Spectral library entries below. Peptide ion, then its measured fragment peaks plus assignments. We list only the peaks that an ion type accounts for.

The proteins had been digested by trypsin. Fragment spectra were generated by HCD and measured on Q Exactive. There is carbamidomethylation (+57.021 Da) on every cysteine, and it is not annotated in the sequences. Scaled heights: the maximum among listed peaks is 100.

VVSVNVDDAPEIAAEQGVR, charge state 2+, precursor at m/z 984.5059
159.112 <4> int VS-28
171.149 <9> a2
175.119 <5> y1
186.123 <4> int VN-28
187.107 <4> int VS
199.144 <12> b2
214.118 <8> int VN
268.165 <19> b3-18
286.175 <13> b3
301.150 <11> int SVN
313.187 <5> int VNV
329.145 <4> int NVD
331.207 <4> y3
357.250 <3> a4
367.233 <13> b4-18
385.245 <3> b4
400.219 <12> int VSVN
444.172 <3> int NVDD
459.267 <7> y4
471.296 <3> a5
481.276 <8> b5-18
482.263 <10> b5-17
499.287 <13> b5
580.347 <4> b6-18
581.331 <5> b6-17
588.310 <7> y5
598.354 <9> b6
659.346 <13> y6
730.383 <23> y7
828.406 <5> b8
843.468 <7> y8
881.435 <4> b9-18
882.420 <3> b9-17
899.446 <5> b9
972.503 <3> y9
1069.562 <100> y10
1140.598 <26> y11
1255.625 <19> y12
1353.633 <2> y13-17
1370.654 <59> y13
1469.724 <18> y14
1566.737 <3> y15-17
1583.765 <31> y15
1769.869 <5> y17
Assignment confidence: 0.99

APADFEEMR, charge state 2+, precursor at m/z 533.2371
84.045 <2> imm. E-18
102.055 <2> imm. E
120.081 <11> imm. F
141.102 <89> a2
158.092 <2> y1-17
169.097 <70> b2
175.119 <12> y1
187.072 <1> int AD
240.133 <13> b3
284.124 <23> int PAD
306.159 <26> y2
355.160 <8> b4
435.201 <9> y3
474.233 <2> a5
488.714 <6> y8-18(2+)
497.718 <100> y8(2+)
502.223 <2> b5
560.235 <3> int PADFE
564.243 <19> y4
711.312 <42> y5
826.338 <61> y6
879.357 <2> y7-18
897.375 <85> y7
994.434 <9> y8
Assignment confidence: 0.99

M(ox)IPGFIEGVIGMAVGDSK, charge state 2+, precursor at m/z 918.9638
129.102 <4> y1-18
147.113 <3> y1
155.081 <11> int PG
233.132 <90> a2
234.146 <13> y2
261.126 <16> b2
302.149 <27> int PGF
349.171 <3> y3
358.177 <2> b3
359.174 <3> int GMAV
406.193 <15> y4
415.236 <15> int IPGF
498.273 <3> b5-64
505.262 <10> y5
534.274 <4> a5
544.276 <17> int PGFIE
562.268 <9> b5
576.298 <12> y6
601.298 <5> int PGFIEG
675.354 <5> b6
707.337 <6> y7
764.360 <34> y8
779.899 <4> y16-18(2+)
788.905 <100> y16(2+)
877.444 <29> y9
960.483 <5> b9
976.511 <6> y10
1033.533 <31> y11
1144.565 <4> y12-18
1162.574 <34> y12
1275.660 <18> y13
1422.726 <4> y14
1479.745 <6> y15
1576.804 <47> y16
Assignment confidence: 0.99

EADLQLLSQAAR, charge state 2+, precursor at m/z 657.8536
101.071 <12> imm. Q
102.055 <13> a1
173.092 <16> a2
175.119 <40> y1
183.076 <13> b2-18
199.180 <10> int LL-28
201.087 <9> b2
201.123 <18> int LS
227.175 <11> int LL
242.150 <18> int LQ
246.156 <12> y2
298.103 <32> b3-18
316.114 <42> b3
317.192 <15> y3
357.176 <12> int DLQ
401.203 <12> a4
411.186 <16> b4-18
429.198 <12> b4
434.754 <8> y8-18(2+)
445.250 <16> y4
532.283 <89> y5
539.243 <18> b5-18
557.253 <13> b5
645.367 <93> y6
652.330 <14> b6-18
670.340 <12> b6
758.451 <100> y7
886.510 <66> y8
1114.619 <13> y10
Assignment confidence: 0.99